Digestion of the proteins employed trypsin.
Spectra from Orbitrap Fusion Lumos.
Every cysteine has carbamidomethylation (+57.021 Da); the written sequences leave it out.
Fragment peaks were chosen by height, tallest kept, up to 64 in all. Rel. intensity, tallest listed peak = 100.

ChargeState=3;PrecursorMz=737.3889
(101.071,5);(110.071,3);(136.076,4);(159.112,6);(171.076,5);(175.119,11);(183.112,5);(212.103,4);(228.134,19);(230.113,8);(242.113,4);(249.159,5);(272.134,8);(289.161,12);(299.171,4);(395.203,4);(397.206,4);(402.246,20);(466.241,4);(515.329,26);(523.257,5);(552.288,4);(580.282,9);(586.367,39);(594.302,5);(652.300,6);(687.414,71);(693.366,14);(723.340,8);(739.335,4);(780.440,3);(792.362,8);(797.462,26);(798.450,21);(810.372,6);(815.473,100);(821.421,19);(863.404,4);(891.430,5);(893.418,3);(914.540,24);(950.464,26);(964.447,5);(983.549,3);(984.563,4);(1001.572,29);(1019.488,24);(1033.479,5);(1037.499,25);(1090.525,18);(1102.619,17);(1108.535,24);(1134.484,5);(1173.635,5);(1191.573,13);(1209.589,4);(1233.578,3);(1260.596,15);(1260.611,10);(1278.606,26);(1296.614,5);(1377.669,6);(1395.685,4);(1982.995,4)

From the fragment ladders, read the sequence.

The neutral mass is 2209.145 Da for the 3+ precursor at m/z 737.3889.

y ladder as read from the C-terminus, with water plus a proton (19.018) as the base:
y1 175.119: +156.101 = R
y2 289.161: +114.042 = N
y3 402.246: +113.085 = L/I
y4 515.329: +113.083 = L/I
y5 586.367: +71.038 = A
y6 687.414: +101.047 = T
y7 815.473: +128.059 = Q
y8 914.540: +99.067 = V
y9 1001.572: +87.032 = S
y10 1102.619: +101.047 = T
Interval from the last y ion to the full peptide (MH+): 1107.53 = an unread stretch

Beginning at a proton (1.007), read the b ions from the N-terminus:
b ion 228.134: +227.127 = a gap (could be A + R, or L/I + N, or Q + V, in either order)
b ion 299.171: +71.037 = A
b ion 580.282: +281.111 = an unread stretch
b ion 693.366: +113.084 = L/I
b ion 821.421: +128.055 = Q
b ion 950.464: +129.043 = E
b ion 1037.499: +87.035 = S
b ion 1108.535: +71.036 = A
b ion 1209.589: +101.054 = T
b ion 1296.614: +87.025 = S
b ion 1395.685: +99.071 = V

Combined: <gap 227.127>A<gap 281.111>LQESATSVQTALLNR. These steps give only the mass of each gap. Leu and Ile weigh the same, so both are written L.

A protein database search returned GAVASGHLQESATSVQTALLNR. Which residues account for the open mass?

227.127: GAV, 227.127 by calculation
281.111: SGH, 281.112 by calculation
Its calculated mass is 2209.145 Da, and the precursor gives 2209.145.

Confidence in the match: 0.99
Ion assignments: a2 at 101.071, immonium H at 110.071, y1 at 175.119, internal QT-H2O at 212.103, b3 at 228.134, internal QT at 230.113, y2-NH3 at 272.134, y2 at 289.161, b4 at 299.171, internal SGHL at 395.203, y3 at 402.246, y4 at 515.329, a7 at 552.288, b7 at 580.282, y5 at 586.367, y6 at 687.414, b8 at 693.366, y7-H2O at 797.462, y7-NH3 at 798.450, y7 at 815.473, b9 at 821.421, y8 at 914.540, b10 at 950.464, y9 at 1001.572, b11-H2O at 1019.488, b11 at 1037.499, b12-H2O at 1090.525, y10 at 1102.619, b12 at 1108.535, b13-H2O at 1191.573, b13 at 1209.589, b14-H2O at 1278.606, b14 at 1296.614, b15-H2O at 1377.669, b15 at 1395.685